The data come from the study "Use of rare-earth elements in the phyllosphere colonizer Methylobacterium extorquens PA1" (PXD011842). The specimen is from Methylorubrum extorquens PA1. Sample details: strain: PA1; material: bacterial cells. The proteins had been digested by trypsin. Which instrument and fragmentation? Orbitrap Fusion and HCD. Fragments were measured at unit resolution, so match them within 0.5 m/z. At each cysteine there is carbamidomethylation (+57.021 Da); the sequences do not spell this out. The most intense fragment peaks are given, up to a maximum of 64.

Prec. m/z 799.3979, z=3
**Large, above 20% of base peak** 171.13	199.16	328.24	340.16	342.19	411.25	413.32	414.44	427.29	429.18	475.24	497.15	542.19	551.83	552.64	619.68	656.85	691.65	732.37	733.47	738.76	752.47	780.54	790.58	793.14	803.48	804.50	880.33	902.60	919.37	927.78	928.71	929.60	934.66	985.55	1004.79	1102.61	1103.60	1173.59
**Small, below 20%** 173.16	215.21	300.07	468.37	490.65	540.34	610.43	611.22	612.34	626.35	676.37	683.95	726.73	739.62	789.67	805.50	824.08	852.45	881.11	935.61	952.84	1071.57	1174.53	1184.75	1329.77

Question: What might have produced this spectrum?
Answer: VVIDLPSLDDGVAPESYGAGHER [firm, 99%]

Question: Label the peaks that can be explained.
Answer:
mz,ion
626.35,y6
1102.61,y10
551.83,y10^2
1173.59,y11
1329.77,y13
780.54,y15^2
880.33,y17^2
985.55,y19^2
199.16,b2
427.29,b4
540.34,b5
171.13,a2
1103.60,y10+i
1174.53,y11+i

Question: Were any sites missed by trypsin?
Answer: No.

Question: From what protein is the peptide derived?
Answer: histidine kinase (KEC54_10320, A0AAX3WKC2), residues 519 to 541 (other genes whose proteins hold it: 1).

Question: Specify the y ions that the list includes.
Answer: y6, y10, y11, y13, y15, y17 and y19.